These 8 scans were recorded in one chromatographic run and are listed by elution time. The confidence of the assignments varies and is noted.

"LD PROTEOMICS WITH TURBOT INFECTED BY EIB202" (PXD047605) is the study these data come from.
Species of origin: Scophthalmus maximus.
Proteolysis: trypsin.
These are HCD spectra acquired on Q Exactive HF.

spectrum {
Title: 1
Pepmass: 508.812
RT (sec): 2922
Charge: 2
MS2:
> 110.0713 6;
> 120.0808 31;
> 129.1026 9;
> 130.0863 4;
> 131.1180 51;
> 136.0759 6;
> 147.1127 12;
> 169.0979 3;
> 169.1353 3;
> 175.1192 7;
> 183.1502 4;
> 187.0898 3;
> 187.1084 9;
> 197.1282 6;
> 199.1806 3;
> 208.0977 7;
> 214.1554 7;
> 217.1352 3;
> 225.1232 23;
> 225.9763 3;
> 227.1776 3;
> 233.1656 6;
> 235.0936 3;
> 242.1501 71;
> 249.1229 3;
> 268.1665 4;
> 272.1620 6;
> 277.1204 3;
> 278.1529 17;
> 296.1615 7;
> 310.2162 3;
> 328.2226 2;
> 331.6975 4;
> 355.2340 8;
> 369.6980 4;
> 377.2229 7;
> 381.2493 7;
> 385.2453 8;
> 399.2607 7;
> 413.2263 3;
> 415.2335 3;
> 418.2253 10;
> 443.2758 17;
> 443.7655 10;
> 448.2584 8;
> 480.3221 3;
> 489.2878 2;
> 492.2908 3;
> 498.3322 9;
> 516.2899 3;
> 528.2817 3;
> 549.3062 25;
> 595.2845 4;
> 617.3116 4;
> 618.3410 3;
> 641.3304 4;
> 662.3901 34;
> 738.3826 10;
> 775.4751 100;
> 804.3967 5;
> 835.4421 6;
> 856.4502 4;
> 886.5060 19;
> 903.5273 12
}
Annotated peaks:
147.11	y(1) +K
278.15	y(2) +M
377.22	y(3) +V
448.26	y(4) +A
549.31	y(5) +T
662.39	y(6) +I
331.70	y(6)^2
775.48	y(7) +L
903.53	y(8) +Q
242.15	b(2) +LQ
355.23	b(3) +L
129.10	y(1)-18
130.09	y(1)-17
886.51	y(8)-17
225.12	b(2)-17
214.16	a(2)
272.16	int TAV
328.22	int LIT
385.25	int ITAV
399.26	int LITA
Match: LQLITAVMK - almost certain, 99%
Elemental formula: C46H85N11O12S | Cleavages seen: 8 of 8 | Order not fixed by the main ion series: none

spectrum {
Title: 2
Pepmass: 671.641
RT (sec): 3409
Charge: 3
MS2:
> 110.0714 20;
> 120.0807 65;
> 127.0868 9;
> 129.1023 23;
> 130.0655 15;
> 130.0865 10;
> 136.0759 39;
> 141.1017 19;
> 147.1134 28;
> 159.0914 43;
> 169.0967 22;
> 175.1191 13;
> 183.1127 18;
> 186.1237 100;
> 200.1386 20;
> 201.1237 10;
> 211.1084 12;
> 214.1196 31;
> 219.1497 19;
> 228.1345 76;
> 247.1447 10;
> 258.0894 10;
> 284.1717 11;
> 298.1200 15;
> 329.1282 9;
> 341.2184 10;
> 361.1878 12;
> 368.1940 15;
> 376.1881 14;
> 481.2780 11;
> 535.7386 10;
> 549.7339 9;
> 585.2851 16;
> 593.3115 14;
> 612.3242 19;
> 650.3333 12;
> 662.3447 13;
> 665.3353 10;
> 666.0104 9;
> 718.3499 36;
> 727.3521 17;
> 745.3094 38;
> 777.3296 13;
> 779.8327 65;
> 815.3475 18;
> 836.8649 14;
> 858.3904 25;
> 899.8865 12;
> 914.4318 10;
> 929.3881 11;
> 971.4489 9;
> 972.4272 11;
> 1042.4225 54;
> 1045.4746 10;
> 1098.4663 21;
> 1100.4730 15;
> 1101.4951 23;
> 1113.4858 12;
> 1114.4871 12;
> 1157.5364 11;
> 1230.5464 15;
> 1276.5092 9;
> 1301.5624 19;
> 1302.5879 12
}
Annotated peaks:
147.11	y(1) +K
284.17	y(2) +H
612.32	y(5) +WAA
727.35	y(6) +D
858.39	y(7) +M
1101.50	y(9) +GW
1230.55	y(10) +E
1301.56	y(11) +A
779.83	y(13)^2 +PC[+57.0215]
228.13	b(2) +IN
341.22	b(3) +I
129.10	y(1)-18
130.09	y(1)-17
211.11	b(2)-17
200.14	a(2)
329.13	int PC[+57.0215]A
110.07	immonium H
159.09	immonium W
Match: ININPC[+57.0215]AEGWMDWAAHK - almost certain, 99%
Elemental formula: C89H129N25O25S2 | Cleavages seen: 11 of 16 | Order not fixed by the main ion series: I1-N2, P5-C6, G9-W10, W13-A15

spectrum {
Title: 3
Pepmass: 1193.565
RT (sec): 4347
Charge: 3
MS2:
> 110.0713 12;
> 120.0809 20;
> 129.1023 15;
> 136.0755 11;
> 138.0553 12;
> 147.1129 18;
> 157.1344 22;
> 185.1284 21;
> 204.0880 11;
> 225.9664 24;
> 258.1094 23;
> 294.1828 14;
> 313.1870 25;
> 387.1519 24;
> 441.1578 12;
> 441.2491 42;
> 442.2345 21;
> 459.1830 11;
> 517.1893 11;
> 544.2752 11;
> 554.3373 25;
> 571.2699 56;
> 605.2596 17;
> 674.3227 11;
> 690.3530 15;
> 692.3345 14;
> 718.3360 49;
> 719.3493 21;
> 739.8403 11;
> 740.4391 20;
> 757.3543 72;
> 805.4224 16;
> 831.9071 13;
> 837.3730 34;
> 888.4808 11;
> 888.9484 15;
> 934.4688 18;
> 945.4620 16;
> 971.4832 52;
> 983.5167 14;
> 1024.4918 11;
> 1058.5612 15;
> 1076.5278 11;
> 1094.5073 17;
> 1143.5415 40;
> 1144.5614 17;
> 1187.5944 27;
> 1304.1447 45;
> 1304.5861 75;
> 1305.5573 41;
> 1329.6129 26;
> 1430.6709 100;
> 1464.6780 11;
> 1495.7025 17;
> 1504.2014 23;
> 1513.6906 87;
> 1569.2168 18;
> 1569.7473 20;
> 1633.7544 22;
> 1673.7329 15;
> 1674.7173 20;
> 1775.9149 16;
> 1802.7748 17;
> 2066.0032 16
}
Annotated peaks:
147.11	y(1) +K
294.18	y(2) +F
441.25	y(3) +F
554.34	y(4) +I
740.44	y(6) +SV
983.52	y(9) +GAD
1143.54	y(10) +C[+57.0215]
1329.61	y(12) +GE
1513.69	y(14) +PS
757.35	y(14)^2
1673.73	y(15) +C[+57.0215]
837.37	y(15)^2
1802.77	y(16) +E
1430.67	y(27)^2
1504.20	y(28)^2 +F
185.13	b(2) +AI
313.19	b(3) +Q
442.23	b(4) +E
571.27	b(5) +E
718.34	b(6) +F
971.48	b(9) +PGV
831.91	b(16)^2
1775.91	b(17) +I
1569.22	b(30)^2
129.10	y(1)-18
1495.70	y(14)-18
1024.49	b(19)-17^2
1633.75	b(31)-18^2
157.13	a(2)
258.11	int QE
387.15	int QEE
110.07	immonium H
120.08	immonium F
Match: AIQEEFPGVPSHLDAAIEC[+57.0215]PSGEC[+57.0215]GADSVIFFK selected as M+1 - almost certain, 99%
Elemental formula: C158H237N39O52S2 | Cleavages seen: 18 of 32 | Order not fixed by the main ion series: A1-I2, P7-V9, P10-A16, P20-S21, G22-E23, G25-D27, S28-V29

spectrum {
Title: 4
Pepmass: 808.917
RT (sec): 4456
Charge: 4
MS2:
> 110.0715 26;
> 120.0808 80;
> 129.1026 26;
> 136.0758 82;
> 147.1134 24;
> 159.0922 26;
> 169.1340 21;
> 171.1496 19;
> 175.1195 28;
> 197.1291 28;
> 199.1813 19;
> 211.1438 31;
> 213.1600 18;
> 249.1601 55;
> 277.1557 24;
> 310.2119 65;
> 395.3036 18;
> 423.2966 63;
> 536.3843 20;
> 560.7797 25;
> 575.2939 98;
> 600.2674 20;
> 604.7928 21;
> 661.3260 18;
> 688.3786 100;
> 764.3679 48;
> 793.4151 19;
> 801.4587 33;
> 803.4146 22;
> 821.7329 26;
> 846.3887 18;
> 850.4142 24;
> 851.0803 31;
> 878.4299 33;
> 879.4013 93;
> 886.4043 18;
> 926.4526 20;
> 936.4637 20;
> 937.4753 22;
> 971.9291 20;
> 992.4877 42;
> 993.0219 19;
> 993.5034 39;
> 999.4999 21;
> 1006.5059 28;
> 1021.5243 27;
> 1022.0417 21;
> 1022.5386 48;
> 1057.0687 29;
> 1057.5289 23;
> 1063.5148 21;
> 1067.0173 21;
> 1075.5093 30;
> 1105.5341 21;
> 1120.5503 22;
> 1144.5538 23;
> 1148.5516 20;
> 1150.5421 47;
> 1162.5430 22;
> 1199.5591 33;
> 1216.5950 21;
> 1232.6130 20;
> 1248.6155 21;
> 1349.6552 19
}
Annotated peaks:
147.11	y(1) +K
575.29	y(5)
688.38	y(6) +I
801.46	y(7) +I
1120.55	y(10) +N[+0.9840]GM[+15.9949]
560.78	y(10)^2
1248.62	y(12) +GA
1067.02	y(19)^2
1148.55	y(20)^2 +Y
211.14	b(2) +IP
310.21	b(3) +V
423.30	b(4) +L
536.38	b(5) +I
936.46	b(17)^2
993.02	b(18)^2 +L
1021.52	b(19)^2 +G
1057.07	b(20)^2 +A
1216.60	b(23)^2 +N[+0.9840]GM[+15.9949]
129.10	y(1)-18
277.16	y(2)-17
1349.66	b(26)-17^2
395.30	a(4)
169.13	int PV-28
197.13	int PV
213.16	int VL
110.07	immonium H
120.08	immonium F
136.08	immonium Y
Match: IPVLIGSGVTYDNIEHYLGAN[+0.9840]GM[+15.9949]IIGSHFK - more likely than not, 65%

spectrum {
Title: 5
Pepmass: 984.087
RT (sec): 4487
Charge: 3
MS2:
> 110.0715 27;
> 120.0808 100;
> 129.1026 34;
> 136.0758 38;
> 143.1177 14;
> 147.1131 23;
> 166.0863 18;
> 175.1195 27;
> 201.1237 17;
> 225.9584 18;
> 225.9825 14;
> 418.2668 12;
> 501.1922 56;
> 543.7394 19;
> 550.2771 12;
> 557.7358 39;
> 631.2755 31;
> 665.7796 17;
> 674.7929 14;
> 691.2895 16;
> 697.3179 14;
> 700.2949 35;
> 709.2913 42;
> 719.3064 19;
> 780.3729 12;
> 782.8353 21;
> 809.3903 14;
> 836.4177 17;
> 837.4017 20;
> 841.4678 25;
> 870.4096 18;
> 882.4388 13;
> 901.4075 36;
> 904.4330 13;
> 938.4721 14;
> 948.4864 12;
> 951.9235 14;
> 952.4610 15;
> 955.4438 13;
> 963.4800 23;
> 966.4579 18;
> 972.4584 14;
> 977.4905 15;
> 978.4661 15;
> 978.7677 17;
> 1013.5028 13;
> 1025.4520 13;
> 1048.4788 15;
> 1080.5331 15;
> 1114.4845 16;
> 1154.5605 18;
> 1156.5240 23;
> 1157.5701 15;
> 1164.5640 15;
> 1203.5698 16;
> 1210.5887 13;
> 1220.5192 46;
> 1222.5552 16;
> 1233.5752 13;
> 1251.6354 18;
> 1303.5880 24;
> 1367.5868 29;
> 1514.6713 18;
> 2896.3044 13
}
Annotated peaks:
175.12	y(1) +R
550.28	y(5)
697.32	y(6) +M[+15.9949]
901.41	y(8) +GF
1048.48	y(9) +F
1220.52	y(11) +GD
1367.59	y(12) +F
1514.67	y(13) +F
501.19	b(9)^2
1114.48	b(10) +I
557.74	b(10)^2
631.28	b(11)^2 +F
674.79	b(12)^2 +S
837.40	y(8)-64
1156.52	y(11)-64
1303.59	y(12)-64
665.78	b(12)-18^2
709.29	b(13)-18^2
782.84	b(14)-18^2
110.07	immonium H
120.08	immonium F
Match: EGHHSSHNDIFSSFFGDFGFM[+15.9949]FGGNR selected as M+1 - highly likely, 90%
Elemental formula: C132H173N37O40S | Cleavages seen: 12 of 25 | Order not fixed by the main ion series: E1-D9, G16-D17, G19-F20, F22-N25

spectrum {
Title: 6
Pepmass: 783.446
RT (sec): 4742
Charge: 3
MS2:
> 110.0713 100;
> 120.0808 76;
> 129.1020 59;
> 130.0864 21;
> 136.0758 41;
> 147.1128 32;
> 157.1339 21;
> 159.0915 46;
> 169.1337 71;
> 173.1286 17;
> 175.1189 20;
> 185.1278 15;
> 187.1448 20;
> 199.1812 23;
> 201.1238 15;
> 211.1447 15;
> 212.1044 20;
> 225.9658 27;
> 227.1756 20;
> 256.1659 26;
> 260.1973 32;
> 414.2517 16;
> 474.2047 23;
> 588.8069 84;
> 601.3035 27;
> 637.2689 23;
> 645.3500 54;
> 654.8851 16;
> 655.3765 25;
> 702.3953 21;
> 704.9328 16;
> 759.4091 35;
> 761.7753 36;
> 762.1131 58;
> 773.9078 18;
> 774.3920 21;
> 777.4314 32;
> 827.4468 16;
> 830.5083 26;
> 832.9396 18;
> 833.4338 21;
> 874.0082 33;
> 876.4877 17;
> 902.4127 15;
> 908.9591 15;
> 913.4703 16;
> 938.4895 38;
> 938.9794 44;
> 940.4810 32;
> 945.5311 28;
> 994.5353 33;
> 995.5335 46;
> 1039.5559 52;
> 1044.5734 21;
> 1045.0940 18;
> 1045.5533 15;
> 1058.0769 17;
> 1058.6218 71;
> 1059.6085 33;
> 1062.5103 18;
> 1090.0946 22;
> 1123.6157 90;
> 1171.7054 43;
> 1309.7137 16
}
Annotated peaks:
147.11	y(1) +K
260.20	y(2) +I
830.51	y(7)
945.53	y(8) +D
1058.62	y(9) +L
1171.71	y(10) +L
654.89	y(11)^2 +H
874.01	y(15)^2
702.40	b(12)^2
833.43	b(14)^2 +DF
938.98	b(16)^2 +PN
995.53	b(17)^2 +I
129.10	y(1)-18
130.09	y(1)-17
1044.57	y(18)-18^2
777.43	precursor-18^3
110.07	immonium H
120.08	immonium F
Match: [+57.0215]-KGMLDPLEVHLLDFPNIVIK - less likely, 15%; or KGMLD[+57.0215]PLEVHLLDFPNIVIK - less likely, 10%; or KGM[+57.0215]LDPLEVHLLDFPNIVIK - less likely, 10%

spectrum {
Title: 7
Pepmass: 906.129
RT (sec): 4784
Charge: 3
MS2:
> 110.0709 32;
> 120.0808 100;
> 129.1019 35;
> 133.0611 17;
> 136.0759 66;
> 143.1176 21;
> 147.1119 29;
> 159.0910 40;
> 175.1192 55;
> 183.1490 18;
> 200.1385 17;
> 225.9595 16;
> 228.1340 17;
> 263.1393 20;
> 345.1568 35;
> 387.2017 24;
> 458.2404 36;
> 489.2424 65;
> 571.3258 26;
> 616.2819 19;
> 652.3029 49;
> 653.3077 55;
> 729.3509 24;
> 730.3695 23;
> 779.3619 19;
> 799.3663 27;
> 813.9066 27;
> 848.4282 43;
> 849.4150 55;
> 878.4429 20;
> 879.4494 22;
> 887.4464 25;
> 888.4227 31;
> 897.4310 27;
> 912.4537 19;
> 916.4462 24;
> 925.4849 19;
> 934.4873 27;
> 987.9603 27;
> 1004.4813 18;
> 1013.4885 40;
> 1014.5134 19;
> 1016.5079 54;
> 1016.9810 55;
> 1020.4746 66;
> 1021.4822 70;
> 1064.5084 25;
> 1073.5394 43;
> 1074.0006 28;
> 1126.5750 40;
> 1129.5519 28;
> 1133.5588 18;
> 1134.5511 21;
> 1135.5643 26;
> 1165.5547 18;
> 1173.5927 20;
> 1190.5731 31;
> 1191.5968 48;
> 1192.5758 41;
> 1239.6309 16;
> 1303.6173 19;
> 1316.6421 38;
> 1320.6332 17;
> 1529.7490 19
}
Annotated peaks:
175.12	y(1) +R
799.37	y(7)
912.45	y(8) +I
1013.49	y(9) +T
1126.58	y(10) +I
987.96	y(17)^2
1129.55	y(20)^2 +LLG
345.16	b(3) +AIC[+57.0215]
458.24	b(4) +L
571.33	b(5) +L
652.30	y(6)-18
1064.51	y(19)-17^2
387.20	int IC[+57.0215]L
110.07	immonium H
120.08	immonium F
653.31	y(6)-18 13C
Match: AIC[+57.0215]LLLGPDFC[+57.0215]TDIITIETADHAR selected as M+1 - highly likely, 90%
Elemental formula: C118H191N31O38S2 | Cleavages seen: 9 of 23 | Order not fixed by the main ion series: A1-C3, L6-G7, P8-I14, E18-A23

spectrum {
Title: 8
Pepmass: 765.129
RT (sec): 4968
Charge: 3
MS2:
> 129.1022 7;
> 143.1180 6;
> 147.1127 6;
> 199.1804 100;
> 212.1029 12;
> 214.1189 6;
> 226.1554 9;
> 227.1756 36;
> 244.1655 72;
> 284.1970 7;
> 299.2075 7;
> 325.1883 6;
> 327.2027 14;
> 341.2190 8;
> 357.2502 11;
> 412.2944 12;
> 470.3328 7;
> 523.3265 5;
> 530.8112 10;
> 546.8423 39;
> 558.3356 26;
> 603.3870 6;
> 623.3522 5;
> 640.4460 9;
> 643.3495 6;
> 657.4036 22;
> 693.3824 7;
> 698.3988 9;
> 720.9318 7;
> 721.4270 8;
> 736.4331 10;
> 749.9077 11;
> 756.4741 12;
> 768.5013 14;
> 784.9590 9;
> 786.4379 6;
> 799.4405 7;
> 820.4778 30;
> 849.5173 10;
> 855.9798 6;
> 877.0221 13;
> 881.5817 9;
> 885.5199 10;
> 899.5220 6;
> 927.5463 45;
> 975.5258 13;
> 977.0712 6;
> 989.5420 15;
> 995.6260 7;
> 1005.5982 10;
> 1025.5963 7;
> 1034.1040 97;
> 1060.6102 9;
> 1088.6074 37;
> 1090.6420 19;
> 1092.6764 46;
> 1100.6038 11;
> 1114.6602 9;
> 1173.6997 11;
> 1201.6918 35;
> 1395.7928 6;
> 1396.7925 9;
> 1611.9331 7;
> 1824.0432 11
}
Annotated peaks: no ion series assigned
Match: unidentified